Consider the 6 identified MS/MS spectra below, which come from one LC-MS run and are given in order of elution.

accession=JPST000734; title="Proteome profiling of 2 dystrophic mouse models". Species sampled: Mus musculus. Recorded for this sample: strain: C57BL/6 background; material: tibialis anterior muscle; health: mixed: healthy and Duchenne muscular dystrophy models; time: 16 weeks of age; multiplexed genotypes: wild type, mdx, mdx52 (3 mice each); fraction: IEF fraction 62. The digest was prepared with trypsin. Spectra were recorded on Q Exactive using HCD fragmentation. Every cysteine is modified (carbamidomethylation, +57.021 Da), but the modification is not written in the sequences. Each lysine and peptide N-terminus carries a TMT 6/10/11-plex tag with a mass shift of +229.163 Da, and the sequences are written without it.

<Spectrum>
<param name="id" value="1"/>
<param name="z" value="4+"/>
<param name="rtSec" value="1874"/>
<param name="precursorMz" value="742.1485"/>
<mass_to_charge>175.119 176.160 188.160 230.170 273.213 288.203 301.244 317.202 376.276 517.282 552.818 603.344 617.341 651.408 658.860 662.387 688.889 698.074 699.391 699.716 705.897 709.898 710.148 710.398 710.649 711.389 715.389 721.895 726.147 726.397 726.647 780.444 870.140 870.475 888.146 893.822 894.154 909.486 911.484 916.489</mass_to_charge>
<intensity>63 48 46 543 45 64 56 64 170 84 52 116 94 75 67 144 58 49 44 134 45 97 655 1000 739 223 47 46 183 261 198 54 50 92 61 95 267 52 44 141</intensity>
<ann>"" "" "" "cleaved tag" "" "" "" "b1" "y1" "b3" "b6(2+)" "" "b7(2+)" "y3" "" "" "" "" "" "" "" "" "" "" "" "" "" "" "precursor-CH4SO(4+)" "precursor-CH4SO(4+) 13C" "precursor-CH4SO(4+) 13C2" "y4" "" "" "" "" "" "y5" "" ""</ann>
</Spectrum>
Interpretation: SAETEKEM(ox)ATM(ox)KEEFQK
Posterior probability: 0.90
Could also be: none in contention
Bond coverage: 8 of 16

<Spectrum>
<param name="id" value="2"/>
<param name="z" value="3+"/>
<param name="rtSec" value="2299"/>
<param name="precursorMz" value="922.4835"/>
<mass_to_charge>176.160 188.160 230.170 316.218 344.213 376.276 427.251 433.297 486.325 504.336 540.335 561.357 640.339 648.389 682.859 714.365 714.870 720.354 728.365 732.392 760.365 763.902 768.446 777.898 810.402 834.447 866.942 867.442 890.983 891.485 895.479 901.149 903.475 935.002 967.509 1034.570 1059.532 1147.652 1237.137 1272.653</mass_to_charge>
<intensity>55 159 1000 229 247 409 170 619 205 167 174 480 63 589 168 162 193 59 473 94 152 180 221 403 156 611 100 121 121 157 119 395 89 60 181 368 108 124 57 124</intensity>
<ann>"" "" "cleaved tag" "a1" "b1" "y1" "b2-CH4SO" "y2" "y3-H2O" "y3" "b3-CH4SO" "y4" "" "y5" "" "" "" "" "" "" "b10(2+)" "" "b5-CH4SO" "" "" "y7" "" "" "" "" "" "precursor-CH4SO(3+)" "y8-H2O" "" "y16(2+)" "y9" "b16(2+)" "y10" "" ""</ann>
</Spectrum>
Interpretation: NM(ox)IIDRENQCVIISGESGAGK
Posterior probability: 0.99
Could also be: none in contention
Bond coverage: 11 of 20

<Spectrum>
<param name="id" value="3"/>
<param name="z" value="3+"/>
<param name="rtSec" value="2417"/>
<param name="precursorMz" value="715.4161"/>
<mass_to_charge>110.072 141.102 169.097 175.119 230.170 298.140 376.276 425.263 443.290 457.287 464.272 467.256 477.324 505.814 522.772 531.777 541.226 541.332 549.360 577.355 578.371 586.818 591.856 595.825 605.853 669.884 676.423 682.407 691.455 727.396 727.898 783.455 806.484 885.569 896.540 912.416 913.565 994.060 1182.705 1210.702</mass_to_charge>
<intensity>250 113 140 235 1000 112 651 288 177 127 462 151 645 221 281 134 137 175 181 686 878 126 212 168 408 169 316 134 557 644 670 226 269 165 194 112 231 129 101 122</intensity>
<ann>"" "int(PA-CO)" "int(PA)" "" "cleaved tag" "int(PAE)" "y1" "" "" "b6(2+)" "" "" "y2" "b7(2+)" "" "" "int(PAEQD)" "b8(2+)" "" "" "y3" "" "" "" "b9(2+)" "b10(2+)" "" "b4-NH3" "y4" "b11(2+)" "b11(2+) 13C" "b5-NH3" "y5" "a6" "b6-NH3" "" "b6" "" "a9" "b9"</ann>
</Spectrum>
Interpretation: ALRETLPAEQDLTTK
Posterior probability: 0.99
Could also be: none in contention
Bond coverage: 9 of 14

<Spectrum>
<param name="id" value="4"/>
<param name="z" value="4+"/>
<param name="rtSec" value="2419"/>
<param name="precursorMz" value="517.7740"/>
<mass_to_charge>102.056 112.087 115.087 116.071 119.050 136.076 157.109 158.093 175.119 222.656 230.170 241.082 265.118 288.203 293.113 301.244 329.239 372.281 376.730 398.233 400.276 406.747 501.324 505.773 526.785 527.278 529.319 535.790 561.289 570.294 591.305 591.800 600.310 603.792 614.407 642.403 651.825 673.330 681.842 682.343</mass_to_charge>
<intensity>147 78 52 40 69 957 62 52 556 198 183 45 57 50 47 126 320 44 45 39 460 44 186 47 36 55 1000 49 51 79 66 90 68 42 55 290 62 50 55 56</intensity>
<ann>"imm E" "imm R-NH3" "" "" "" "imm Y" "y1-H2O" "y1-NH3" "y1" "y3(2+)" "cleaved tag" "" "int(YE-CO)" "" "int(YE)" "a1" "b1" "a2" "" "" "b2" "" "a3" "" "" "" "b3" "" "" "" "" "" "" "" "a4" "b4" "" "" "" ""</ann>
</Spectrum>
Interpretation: VAELYEEEM(ox)RELRR
Posterior probability: 0.90
Could also be: none in contention
Bond coverage: 6 of 13

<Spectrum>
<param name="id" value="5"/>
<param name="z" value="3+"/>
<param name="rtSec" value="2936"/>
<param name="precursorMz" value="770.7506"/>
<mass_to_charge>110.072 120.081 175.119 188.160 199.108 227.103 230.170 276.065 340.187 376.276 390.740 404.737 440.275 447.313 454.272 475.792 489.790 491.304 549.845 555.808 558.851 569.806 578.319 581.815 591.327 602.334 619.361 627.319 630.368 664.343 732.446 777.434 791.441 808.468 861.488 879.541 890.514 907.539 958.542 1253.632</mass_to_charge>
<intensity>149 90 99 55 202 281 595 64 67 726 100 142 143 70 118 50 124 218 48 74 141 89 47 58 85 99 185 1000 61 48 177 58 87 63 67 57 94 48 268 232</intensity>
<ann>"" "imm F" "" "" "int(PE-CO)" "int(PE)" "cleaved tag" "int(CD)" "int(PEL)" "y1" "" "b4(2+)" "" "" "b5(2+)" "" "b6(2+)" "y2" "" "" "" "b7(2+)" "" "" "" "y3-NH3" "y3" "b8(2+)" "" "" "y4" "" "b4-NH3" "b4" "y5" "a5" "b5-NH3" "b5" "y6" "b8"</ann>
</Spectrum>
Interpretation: RFFQVACDVPELQDK
Posterior probability: 0.99
Could also be: none in contention
Bond coverage: 11 of 14

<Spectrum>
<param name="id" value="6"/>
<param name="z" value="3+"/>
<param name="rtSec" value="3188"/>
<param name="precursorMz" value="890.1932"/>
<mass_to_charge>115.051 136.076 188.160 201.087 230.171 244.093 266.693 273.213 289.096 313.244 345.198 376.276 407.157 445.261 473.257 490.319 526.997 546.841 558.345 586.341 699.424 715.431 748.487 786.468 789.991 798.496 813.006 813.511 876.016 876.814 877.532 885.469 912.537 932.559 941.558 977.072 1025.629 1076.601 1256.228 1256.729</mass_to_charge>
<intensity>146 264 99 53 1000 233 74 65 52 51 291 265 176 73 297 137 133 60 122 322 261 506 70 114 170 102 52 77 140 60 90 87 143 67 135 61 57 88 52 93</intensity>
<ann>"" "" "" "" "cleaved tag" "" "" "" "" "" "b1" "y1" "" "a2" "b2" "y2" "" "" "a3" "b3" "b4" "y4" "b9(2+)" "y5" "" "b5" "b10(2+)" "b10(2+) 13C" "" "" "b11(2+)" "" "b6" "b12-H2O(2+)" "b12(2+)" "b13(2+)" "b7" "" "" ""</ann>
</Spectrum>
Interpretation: DQLIVNLLKEEQAPQNK picked at isotope +1
Posterior probability: 0.90
Could also be: none in contention
Bond coverage: 14 of 16